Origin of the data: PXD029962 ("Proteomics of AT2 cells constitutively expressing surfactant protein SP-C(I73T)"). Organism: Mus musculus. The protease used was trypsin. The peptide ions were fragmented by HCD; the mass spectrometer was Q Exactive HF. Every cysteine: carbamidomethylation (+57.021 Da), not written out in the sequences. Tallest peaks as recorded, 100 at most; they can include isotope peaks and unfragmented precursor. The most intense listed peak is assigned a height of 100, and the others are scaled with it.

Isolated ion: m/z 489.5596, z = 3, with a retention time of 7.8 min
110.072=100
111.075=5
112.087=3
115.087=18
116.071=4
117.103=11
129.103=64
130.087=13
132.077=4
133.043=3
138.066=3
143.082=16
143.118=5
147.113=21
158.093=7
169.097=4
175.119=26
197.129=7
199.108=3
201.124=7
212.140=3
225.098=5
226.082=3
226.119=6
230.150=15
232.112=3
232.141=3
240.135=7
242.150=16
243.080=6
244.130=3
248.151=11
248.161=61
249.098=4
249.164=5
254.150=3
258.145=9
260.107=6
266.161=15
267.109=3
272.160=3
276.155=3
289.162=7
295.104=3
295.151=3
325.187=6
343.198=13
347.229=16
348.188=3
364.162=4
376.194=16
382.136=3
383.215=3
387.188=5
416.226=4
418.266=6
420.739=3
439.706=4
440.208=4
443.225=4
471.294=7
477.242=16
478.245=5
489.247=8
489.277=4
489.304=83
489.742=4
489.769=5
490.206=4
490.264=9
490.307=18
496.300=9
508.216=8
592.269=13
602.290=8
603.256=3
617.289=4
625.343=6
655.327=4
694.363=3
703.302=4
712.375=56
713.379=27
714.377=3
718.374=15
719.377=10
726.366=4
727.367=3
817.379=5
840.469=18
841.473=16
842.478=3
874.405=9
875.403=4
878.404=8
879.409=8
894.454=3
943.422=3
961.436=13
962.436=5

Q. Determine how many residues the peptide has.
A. Residue count: 15.

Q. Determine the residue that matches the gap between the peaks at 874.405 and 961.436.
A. The two peaks differ by 87.031; this matches serine (S), residue mass 87.032.

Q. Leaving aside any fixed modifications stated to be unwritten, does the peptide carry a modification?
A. None to report.

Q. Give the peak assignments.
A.
110.07	H immonium
111.08	H immonium M+1
112.09	R-NH3 immonium
115.09	a2
143.08	b2
158.09	y1-NH3
175.12	y1
212.14	a3
232.14	y2
240.14	b3
289.16	y3
364.16	int. PEH
376.19	y4
477.24	y5
478.25	y5 M+1
508.22	int. PEHSG
592.27	y6
703.30	y7-NH3
817.38	y8
874.41	y9
875.40	y9 M+1
943.42	y10-H2O
961.44	y10
962.44	y10 M+1

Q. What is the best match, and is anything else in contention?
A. AAPEHSGPQDTSGGR
How sure: 99%

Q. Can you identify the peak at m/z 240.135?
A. m/z 240.135 is identified as b3, representing the first 3 residues (AAP), charge 1+.